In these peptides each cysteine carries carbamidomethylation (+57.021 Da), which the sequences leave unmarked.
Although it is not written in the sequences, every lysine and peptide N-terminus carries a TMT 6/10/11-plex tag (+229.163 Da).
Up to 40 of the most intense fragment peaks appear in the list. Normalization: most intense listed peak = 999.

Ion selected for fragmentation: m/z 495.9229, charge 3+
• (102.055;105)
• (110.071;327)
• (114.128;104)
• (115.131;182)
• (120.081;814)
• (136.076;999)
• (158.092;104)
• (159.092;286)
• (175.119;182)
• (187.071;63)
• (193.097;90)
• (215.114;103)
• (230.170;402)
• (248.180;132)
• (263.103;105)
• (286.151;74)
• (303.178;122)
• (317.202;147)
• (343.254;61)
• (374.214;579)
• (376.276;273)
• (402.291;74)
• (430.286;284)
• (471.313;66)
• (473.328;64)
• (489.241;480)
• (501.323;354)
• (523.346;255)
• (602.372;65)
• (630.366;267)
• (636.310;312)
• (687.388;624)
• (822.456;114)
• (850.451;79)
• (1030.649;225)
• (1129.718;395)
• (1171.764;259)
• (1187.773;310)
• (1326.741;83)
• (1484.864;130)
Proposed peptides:
1. SLAEGYFDAAGR	very strong
Calculated monoisotopic mass: 1484.7462 Da; Precursor mass error: +0.4 ppm; Bonds covered: 10 of 11; Source protein: Glutathione S-transferase LANCL1 (LANCL1, O43813); Organism: Homo sapiens; Measured neutral mass: 1484.747 Da
Assigned peaks: 175.119 = y1 | 303.178 = y3 | 374.214 = y4 | 489.241 = y5 | 636.310 = y6 | 317.202 = b1 | 430.286 = b2 | 501.323 = b3 | 630.366 = b4 | 687.388 = b5 | 850.451 = b6 | 158.092 = y1-NH3 | 215.114 = y2-NH3 | 286.151 = y3-NH3 | 402.291 = a2 | 473.328 = a3 | 602.372 = a4 | 822.456 = a6 | 187.071 = internal EG | 263.103 = internal FD | 102.055 = Imm-E | 120.081 = Imm-F | 136.076 = Imm-Y | 230.170 = whole tag

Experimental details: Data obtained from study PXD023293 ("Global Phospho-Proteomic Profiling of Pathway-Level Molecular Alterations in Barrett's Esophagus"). Organism(s): Homo sapiens. Conditions of this sample: material: esophageal biopsy; multiplexed: Barrett's esophagus, paired adjacent normal and non-Barrett's control biopsies. Proteolytic enzyme: trypsin. The experiment used Q Exactive HF-X as its mass spectrometer. Note that fragments of known charge are reported as if singly charged.